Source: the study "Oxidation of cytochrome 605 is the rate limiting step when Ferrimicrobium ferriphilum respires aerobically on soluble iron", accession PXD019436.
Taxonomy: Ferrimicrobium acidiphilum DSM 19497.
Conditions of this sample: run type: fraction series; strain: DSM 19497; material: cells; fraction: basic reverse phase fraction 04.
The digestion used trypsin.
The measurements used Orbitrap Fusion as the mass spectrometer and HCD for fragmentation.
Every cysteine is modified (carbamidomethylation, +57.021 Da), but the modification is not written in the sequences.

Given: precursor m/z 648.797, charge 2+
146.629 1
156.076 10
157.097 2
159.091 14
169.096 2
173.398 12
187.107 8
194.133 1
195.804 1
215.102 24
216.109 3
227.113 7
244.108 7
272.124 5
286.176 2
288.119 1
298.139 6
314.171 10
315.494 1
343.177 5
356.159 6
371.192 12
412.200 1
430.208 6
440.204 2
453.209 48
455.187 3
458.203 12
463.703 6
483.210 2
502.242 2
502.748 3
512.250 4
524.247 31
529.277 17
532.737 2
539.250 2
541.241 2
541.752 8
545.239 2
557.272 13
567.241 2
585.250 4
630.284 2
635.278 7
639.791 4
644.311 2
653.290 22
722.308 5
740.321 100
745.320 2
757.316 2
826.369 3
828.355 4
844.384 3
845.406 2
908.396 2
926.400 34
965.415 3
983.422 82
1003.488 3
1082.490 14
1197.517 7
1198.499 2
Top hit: VDVGWSEAPEAH (0.99)
Molecular formula: C57H81N15O20
Monoisotopic mass: 1295.5782 Da
Matched intensity: 89%
Backbone bonds with an ion: 11 of 11
Protein: Uncharacterized protein (FEAC_01460, A0A0D8FYK0)
Residues: 15-26
Organism: Ferrimicrobium acidiphilum
Precursor neutral mass: 1295.579 Da
Identified fragments: 156.076 = y1, 157.097 = int(VG), 159.091 = W immonium, 169.096 = int(AP), 187.107 = a2, 215.102 = b2, 227.113 = y2, 244.108 = int(GW), 272.124 = int(DVG), 286.176 = a3, 288.119 = int(SEA), 298.139 = int(EAP), 314.171 = b3, 343.177 = int(VGW), 356.159 = y3, 371.192 = b4, 430.208 = int(VGWS), 453.209 = y4, 458.203 = int(DVGW), 463.703 = y8++, 483.210 = y9-H2O++, 524.247 = y5, 529.277 = a5, 541.752 = y10++, 557.272 = b5, 635.278 = y6-H2O, 639.791 = precursor-H2O++, 653.290 = y6, 722.308 = y7-H2O, 740.321 = y7, 826.369 = b8-H2O, 844.384 = b8, 908.396 = y8-H2O, 926.400 = y8, 965.415 = y9-H2O, 983.422 = y9, 1082.490 = y10, 1197.517 = y11